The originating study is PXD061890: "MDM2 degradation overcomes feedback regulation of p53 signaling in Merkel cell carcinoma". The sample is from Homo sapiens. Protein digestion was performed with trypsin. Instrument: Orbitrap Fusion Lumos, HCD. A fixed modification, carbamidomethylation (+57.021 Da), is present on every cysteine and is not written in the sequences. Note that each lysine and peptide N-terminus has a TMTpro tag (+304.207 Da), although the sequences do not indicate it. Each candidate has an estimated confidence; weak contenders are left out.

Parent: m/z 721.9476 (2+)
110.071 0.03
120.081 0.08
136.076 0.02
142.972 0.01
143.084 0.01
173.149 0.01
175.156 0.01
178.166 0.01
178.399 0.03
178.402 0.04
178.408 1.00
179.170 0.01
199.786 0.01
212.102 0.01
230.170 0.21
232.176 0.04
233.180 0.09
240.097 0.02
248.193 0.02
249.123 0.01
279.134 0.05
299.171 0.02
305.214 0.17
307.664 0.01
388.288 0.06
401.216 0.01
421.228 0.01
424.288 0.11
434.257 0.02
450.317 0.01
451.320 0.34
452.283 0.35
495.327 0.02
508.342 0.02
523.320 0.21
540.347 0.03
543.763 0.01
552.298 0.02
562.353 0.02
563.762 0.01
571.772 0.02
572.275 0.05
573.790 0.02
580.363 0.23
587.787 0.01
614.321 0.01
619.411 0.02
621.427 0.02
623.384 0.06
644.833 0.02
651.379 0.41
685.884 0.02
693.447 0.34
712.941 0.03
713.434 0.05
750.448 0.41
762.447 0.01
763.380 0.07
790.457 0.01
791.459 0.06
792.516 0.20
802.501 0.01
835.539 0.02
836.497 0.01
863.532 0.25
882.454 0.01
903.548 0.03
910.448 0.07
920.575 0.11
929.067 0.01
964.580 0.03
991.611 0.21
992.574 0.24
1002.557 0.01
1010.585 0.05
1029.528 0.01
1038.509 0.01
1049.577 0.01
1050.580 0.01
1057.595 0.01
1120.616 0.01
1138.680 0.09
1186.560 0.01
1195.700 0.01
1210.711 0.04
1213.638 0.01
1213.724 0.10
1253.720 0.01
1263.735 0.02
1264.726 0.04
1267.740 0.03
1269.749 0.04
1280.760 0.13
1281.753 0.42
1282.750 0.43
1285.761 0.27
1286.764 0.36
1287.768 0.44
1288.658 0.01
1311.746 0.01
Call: FAQVLEK - 99%
Mods: only the fixed ones | Elemental formula: C55[13C]14H113N11[15N]4O17 | Theoretical neutral mass: 1441.8790 Da | Intensity explained: 44% | Bond coverage: 6 of 6 | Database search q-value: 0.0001 | Protein match: Long-chain fatty acid transport protein 4 (SLC27A4, Q6P1M0) | Species: Homo sapiens | Neutral mass: 1441.881 Da
Peak labels:
immonium F 120.081
int AQV 299.171
whole tag 305.214
a1 424.288
y1 451.320
b1 452.283
a2 495.327
b2 523.320
y2-H2O 562.353
y2 580.363
a3 623.384
b3 651.379
y3 693.447
prec-H2O^2 712.941
prec-NH3^2 713.434
b4 750.448
y4 792.516
a5 835.539
b5 863.532
y5-NH3 903.548
y5 920.575
a6 964.580
y6 991.611
b6 992.574